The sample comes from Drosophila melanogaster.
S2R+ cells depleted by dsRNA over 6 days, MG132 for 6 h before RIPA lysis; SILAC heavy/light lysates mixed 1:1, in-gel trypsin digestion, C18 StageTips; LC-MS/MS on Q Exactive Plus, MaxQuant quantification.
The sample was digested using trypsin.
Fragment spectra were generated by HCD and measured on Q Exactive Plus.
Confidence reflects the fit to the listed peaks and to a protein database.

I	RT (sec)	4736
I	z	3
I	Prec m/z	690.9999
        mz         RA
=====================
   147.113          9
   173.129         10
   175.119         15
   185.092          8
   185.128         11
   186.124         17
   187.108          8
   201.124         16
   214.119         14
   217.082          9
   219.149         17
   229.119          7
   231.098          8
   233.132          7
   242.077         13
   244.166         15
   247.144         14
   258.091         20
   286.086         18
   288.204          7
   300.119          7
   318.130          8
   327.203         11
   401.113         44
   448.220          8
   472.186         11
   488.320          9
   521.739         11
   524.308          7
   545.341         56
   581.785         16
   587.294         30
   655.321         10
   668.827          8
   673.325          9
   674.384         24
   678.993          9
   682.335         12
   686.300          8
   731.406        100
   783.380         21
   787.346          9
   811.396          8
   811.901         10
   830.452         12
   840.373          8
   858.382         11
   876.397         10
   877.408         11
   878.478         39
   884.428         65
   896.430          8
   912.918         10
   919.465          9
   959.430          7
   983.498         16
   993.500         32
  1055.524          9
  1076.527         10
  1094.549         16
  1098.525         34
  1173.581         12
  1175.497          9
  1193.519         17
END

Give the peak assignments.
175.119 [y1 +R], 288.204 [y2 +L], 488.320 [y4 +SL], 545.341 [y5 +G], 674.384 [y6 +E], 731.406 [y7 +G], 878.478 [y8 +F], 993.500 [y9 +D], 1094.549 [y10 +T], 876.397 [b8], 1193.519 [b11 +TTD], 686.300 [b6-H2O], 787.346 [b7-H2O], 858.382 [b8-H2O], 959.430 [b9-H2O], 231.098 [a2], 318.130 [a3], 877.408 [b8 13C]

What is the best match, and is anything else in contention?
EESKETTATTDFGEGSLLR
Assignment confidence: 0.99
Competing matches: none in contention